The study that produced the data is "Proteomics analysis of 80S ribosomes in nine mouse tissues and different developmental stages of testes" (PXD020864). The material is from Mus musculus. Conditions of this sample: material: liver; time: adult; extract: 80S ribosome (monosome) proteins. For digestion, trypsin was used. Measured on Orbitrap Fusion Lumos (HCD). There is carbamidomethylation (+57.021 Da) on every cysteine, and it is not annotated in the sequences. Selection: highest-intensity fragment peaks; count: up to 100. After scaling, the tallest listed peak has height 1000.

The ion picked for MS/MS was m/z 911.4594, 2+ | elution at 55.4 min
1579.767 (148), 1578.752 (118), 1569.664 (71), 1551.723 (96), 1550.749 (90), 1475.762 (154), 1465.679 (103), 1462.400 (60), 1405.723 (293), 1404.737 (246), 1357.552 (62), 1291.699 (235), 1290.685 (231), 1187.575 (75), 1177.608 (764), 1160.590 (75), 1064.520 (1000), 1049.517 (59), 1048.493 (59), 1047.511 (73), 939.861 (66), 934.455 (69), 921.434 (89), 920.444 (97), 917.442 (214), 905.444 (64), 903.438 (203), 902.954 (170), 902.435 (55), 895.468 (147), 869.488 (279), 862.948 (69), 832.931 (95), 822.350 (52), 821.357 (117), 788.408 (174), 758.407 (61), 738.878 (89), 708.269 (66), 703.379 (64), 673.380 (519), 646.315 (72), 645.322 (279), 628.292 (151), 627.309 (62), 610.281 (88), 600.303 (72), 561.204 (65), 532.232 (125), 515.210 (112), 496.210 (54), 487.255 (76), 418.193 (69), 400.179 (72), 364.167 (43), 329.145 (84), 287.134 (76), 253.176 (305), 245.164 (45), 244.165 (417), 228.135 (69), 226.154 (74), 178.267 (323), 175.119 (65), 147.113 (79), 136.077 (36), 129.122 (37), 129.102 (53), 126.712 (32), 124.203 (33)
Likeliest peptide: ASSTANLIFEDCRIPK (99%)
Chemical formula: C78H128N22O26S
Precursor mass error: -2.7 ppm
Explained intensity: 61%
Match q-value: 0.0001
From protein: Short-chain specific acyl-CoA dehydrogenase, mitochondrial (Acads, Q07417)
Protein's organism: Mus musculus
Observed mass: 1820.904 Da
Stretches of unproven order: A1-T4, C12-R13
What each peak is: 147.113 [y1+ +K], 244.165 [y2+ +P], 673.380 [y5+ +CRI], 788.408 [y6+ +D], 917.442 [y7+ +E], 1064.520 [y8+ +F], 1177.608 [y9+ +I], 1290.685 [y10+ +L], 1404.737 [y11+ +N], 1475.762 [y12+ +A], 418.193 [b5+], 532.232 [b6+ +N], 645.322 [b7+ +L], 758.407 [b8+ +I], 1465.679 [b13+], 1578.752 [b14+ +I], 129.102 [y1-H2O+], 226.154 [y2-H2O+], 1047.511 [y8-NH3+], 1160.590 [y9-NH3+], 329.145 [b4-H2O+], 400.179 [b5-H2O+], 515.210 [b6-NH3+], 627.309 [b7-H2O+], 628.292 [b7-NH3+], 902.954 [precursor-NH3++], 228.135 [internal NL], 287.134 [internal TAN], 1291.699 [y10+ M+1], 1579.767 [b14+ M+1]